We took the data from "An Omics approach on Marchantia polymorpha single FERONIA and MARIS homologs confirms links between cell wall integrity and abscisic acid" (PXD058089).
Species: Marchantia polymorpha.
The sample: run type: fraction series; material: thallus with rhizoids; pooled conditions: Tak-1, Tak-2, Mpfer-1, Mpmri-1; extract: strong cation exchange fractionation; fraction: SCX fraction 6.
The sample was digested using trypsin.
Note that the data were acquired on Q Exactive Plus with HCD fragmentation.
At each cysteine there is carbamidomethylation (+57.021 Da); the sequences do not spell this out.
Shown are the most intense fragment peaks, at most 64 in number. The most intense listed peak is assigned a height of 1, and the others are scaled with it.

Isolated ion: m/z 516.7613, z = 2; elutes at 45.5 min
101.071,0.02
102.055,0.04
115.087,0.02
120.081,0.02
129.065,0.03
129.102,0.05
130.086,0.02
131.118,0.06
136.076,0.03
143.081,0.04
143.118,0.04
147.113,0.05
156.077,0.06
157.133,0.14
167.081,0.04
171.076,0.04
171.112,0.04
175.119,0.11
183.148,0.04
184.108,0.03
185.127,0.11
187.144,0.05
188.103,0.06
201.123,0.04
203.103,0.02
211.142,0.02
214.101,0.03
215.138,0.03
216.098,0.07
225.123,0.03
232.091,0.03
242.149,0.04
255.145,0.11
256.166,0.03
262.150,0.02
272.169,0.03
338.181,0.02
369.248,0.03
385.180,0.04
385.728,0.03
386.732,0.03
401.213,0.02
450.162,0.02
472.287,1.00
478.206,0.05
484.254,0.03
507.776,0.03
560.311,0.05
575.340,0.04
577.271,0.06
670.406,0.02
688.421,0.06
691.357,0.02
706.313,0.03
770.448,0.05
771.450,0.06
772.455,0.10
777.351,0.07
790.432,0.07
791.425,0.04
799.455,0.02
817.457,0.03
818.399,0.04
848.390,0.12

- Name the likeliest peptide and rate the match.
  ALAAEVGMDR
Certainty: near certain, 99%

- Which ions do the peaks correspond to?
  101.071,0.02 none
102.055,0.04 Imm-E
115.087,0.02 none
120.081,0.02 none
129.065,0.03 none
129.102,0.05 none
130.086,0.02 none
131.118,0.06 none
136.076,0.03 none
143.081,0.04 none
143.118,0.04 none
147.113,0.05 none
156.077,0.06 none
157.133,0.14 a2
167.081,0.04 none
171.076,0.04 none
171.112,0.04 none
175.119,0.11 y1
183.148,0.04 none
184.108,0.03 none
185.127,0.11 b2
187.144,0.05 none
188.103,0.06 none
201.123,0.04 none
203.103,0.02 none
211.142,0.02 none
214.101,0.03 none
215.138,0.03 none
216.098,0.07 none
225.123,0.03 none
232.091,0.03 none
242.149,0.04 none
255.145,0.11 none
256.166,0.03 b3
262.150,0.02 none
272.169,0.03 none
338.181,0.02 none
369.248,0.03 none
385.180,0.04 none
385.728,0.03 none
386.732,0.03 none
401.213,0.02 none
450.162,0.02 none
472.287,1.00 none
478.206,0.05 y4
484.254,0.03 none
507.776,0.03 none
560.311,0.05 none
575.340,0.04 none
577.271,0.06 y5
670.406,0.02 none
688.421,0.06 none
691.357,0.02 none
706.313,0.03 y6
770.448,0.05 none
771.450,0.06 none
772.455,0.10 none
777.351,0.07 y7
790.432,0.07 none
791.425,0.04 none
799.455,0.02 none
817.457,0.03 none
818.399,0.04 none
848.390,0.12 y8

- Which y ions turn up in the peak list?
  y1, y4, y5, y6, y7 and y8.

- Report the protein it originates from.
  Homeobox domain-containing protein (Mp_1g01010, A0AAF6AK58), residues 230 to 239; the same sequence is also encoded elsewhere (other genes: 1).

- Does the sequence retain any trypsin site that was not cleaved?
  There are none.

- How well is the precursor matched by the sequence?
  The m/z should be 516.7608 in theory, so the error is +1.0 ppm.